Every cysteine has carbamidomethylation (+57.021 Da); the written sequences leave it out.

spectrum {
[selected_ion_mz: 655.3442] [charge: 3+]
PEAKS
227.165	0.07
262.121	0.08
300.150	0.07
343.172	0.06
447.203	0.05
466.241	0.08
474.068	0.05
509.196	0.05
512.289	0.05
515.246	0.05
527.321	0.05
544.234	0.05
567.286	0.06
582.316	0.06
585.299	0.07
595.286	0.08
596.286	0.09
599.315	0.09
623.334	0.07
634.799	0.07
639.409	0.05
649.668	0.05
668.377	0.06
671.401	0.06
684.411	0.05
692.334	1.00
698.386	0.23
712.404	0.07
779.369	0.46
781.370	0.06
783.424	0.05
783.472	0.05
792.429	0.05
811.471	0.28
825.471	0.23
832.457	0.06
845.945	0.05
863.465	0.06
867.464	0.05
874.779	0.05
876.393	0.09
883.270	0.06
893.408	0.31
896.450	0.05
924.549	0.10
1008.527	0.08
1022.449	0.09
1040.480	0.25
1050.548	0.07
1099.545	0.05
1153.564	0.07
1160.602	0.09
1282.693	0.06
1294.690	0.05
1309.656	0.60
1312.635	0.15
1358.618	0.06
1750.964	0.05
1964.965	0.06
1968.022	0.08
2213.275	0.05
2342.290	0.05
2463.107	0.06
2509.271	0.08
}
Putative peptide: VWGLELILFNSPEYQR
Match probability: 0.99
Close rivals: none found
Mods: none | Monoisotopic mass: 1963.0203 Da | Share of listed intensity explained: 47% | Bonds covered: 10 of 15 | Protein's organism: Mus musculus | Observed mass: 1963.011 Da | Residues the ladder does not order: V1-G3, L4-E5, Y14-R16
Fragment matches: 466.241 (y3), 595.286 (y4), 692.334 (y5), 779.369 (y6), 893.408 (y7), 447.203 (y7²⁺), 1040.480 (y8), 1153.564 (y9), 343.172 (b3), 585.299 (b5), 698.386 (b6), 811.471 (b7), 924.549 (b8), 876.393 (y7-NH3), 567.286 (b5-H2O), 783.472 (a7), 649.668 (p-NH3³⁺)

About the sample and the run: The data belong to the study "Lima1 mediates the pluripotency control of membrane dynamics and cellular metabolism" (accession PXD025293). The biological material was derived from Mus musculus. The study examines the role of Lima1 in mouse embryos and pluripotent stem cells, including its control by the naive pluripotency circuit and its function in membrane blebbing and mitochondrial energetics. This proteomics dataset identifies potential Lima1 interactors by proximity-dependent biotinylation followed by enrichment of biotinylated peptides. Sample details: treatment: proximity-dependent biotinylation of Lima1 interactors; extract: anti-biotin antibody enrichment of biotinylated peptides. The enzyme used for digestion was trypsin. Instrument: timsTOF Pro. Fragment peaks have been charge-reduced to 1+ wherever their charge could be determined.